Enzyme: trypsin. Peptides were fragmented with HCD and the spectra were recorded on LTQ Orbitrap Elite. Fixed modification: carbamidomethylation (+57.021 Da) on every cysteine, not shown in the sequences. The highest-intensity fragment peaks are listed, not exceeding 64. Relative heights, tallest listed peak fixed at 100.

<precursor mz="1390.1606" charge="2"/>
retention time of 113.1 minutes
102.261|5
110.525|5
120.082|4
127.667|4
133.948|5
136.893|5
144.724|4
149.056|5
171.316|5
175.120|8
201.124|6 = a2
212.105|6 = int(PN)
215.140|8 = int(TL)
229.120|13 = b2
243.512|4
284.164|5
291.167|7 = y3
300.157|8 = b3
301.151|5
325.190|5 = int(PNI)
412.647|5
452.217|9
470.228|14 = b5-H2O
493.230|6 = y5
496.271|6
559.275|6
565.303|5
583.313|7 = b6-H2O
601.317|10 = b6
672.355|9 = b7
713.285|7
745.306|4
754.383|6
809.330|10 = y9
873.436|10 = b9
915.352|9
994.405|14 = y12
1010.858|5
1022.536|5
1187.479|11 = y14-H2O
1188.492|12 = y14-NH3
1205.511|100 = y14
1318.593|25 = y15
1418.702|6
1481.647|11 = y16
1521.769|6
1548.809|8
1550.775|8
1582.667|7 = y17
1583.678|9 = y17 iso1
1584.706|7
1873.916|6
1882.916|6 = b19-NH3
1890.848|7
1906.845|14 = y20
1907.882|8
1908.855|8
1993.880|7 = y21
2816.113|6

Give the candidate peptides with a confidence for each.
DIASTLANSPNITYLPNGGAGGSDSDGSK (confidence 99%)

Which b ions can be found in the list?
b2, b3, b6, b7 and b9.